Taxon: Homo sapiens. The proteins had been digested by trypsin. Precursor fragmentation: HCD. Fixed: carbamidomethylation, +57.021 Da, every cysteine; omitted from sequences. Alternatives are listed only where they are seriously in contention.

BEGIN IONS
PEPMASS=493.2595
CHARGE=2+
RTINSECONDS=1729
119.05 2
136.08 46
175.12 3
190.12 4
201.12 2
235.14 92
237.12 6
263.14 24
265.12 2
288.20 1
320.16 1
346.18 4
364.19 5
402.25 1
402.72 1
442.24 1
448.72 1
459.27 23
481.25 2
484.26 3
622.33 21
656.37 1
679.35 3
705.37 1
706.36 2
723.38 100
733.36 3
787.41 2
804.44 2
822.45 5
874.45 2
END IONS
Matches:
1. YVTYGNIR (99%)
Modifications: none | Chemical formula: C45H68N12O13 | Mass error: +1.6 ppm | Organism: Homo sapiens | Observed mass: 984.504 Da
Peaks accounted for: y6 723.38; a2 235.14; Imm-Y 136.08; b2 263.14; y4 459.27; y5 622.33; internal-TY-CO 237.12; y7 822.45; b3 364.19; b3-H2O 346.18; y1 175.12; precursor-H2O++ 484.26; internal-VT 201.12; internal-TY 265.12; y6-NH3 706.36; y7-H2O 804.44; y7-H2O++ 402.72; y6-H2O 705.37; y3 402.25; y4-NH3 442.24; y2 288.20